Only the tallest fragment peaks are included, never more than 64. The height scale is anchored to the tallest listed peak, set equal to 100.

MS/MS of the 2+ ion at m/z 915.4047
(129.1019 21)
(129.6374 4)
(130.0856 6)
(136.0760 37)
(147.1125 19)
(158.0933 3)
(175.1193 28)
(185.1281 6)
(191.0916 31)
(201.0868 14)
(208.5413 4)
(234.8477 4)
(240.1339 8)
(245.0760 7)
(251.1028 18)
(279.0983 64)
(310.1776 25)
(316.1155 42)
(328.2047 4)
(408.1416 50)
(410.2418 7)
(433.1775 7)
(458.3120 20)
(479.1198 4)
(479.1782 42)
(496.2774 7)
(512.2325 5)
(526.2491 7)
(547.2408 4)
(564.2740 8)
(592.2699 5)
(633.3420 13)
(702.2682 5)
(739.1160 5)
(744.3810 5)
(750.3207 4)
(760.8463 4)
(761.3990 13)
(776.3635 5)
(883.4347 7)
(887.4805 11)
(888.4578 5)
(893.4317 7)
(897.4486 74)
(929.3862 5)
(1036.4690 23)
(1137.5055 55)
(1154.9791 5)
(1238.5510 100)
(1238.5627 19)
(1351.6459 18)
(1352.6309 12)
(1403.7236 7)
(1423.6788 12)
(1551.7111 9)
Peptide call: YDEALTTC[+57.0215]DQHSVYK (0.99)
Chemical formula: C78H116N20O29S
Theoretical neutral mass: 1828.7938 Da
Share of listed intensity explained: 65%
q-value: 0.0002
From protein: Glutamine synthetase (glnA4, A0ABY3ZAE8)
Protein positions: 221-235
Protein's organism: Streptomyces rimosus
Precursor neutral mass: 1828.795 Da
Annotated peaks: y1-H2O = 129.1019, y1-NH3 = 130.0856, imm(Y) = 136.0760, y1 = 147.1125, internal AL = 185.1281, internal EA = 201.0868, internal DE = 245.0760, a2 = 251.1028, b2 = 279.0983, y2 = 310.1776, internal DEA = 316.1155, b3 = 408.1416, b4 = 479.1782, y4 = 496.2774, b5 = 592.2699, y5 = 633.3420, y6-NH3 = 744.3810, y6 = 761.3990, y13++ = 776.3635, y8 = 1036.4690, y9 = 1137.5055, y10 = 1238.5510, y11 = 1351.6459, y13 = 1551.7111

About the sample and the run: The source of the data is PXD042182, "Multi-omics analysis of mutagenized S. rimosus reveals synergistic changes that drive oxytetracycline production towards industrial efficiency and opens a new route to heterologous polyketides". Organism(s): Streptomyces rimosus subsp. rimosus. Sample conditions: material: cells. Digestion was done with trypsin. The experiment used Q Exactive HF as its mass spectrometer. These are deconvoluted peaks, so an ion of higher charge, the precursor included, can appear at its 1+ m/z.